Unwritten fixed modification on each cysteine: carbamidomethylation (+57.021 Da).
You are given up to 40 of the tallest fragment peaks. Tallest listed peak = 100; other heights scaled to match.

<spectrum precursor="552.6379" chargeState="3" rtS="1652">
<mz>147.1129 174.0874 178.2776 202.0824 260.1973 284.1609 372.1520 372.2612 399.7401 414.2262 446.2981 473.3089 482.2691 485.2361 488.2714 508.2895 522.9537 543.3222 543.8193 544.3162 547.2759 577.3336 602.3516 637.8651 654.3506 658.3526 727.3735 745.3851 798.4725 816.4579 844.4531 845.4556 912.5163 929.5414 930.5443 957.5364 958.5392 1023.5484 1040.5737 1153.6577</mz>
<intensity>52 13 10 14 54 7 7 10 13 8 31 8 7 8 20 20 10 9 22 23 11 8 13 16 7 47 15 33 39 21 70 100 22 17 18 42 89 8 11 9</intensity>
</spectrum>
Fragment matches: y1 +K (147.1129) | y3 +PK (372.2612) | y4 +T (473.3089) | y5 +E (602.3516) | y7 +PV (798.4725) | y7^2+ (399.7401) | y8 +N (912.5163) | y9 +Q (1040.5737) | y10 +I (1153.6577) | y10^2+ (577.3336) | b2 +NS (202.0824) | y9-NH3 (1023.5484) | b4-H2O (372.1520) | b5-H2O (485.2361) | a2 (174.0874)
Interpretation: NSSTIIQNPVETPKK [very strong]
Formula: C71H122N20O25
Matched intensity: 25%
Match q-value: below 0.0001
Species: Homo sapiens
Precursor neutral mass: 1654.892 Da
Residues whose order the peaks leave open: N1-S2, S3-I5, P9-V10, P13-K14
Likely co-fragmented peptide: RLSSVDSVLK, charge 2, m/z 552.32; its peaks: y2 (260.1973) | y4 (446.2981) | b5 (543.3222) | b6 (658.3526) | b7 (745.3851) | b8 (844.4531) | b9 (957.5364)

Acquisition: Species listed for the study: Homo sapiens and Mus musculus. Experimental condition: genotype: JMJD5 wild type. Digestion of the proteins employed trypsin. Run on Orbitrap Fusion Lumos, fragmented with HCD.